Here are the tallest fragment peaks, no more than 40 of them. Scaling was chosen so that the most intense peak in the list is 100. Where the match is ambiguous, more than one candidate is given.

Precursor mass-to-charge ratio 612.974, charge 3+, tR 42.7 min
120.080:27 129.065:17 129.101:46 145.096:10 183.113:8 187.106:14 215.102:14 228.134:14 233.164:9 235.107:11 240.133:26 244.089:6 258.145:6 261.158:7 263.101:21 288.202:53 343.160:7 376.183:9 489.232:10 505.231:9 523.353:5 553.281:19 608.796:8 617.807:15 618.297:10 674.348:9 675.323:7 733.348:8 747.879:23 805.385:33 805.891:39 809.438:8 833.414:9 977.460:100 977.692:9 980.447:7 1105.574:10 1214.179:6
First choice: GAVDFLEKPFNESDLR (prob. 99%)
Mods: none; Elemental formula: C82H125N21O27; Calculated mass: 1835.9054 Da; Explained intensity: 78%; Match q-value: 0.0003; Neutral mass: 1835.900 Da; Order not fixed by the main ion series: G1-A2, P9-F10, N11-D14, L15-R16
Peak labels:
120.08	Imm-F
129.07	b2
187.11	internal VD-CO
215.10	internal VD
228.13	b3
233.16	internal FL-CO
235.11	internal DF-CO
240.13	internal EK-H2O
258.15	internal EK
261.16	internal FL
263.10	internal DF
288.20	y2
343.16	b4
376.18	internal DFL
489.23	y8^2
553.28	y9^2
608.80	y10-H2O^2
617.81	y10^2
674.35	y11^2
733.35	y6
747.88	y12^2
805.39	y13^2
805.89	y13^2 13C
977.46	y8
1105.57	y9

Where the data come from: Digestion: trypsin. Recorded with HCD fragmentation (instrument: Orbitrap Exploris 480).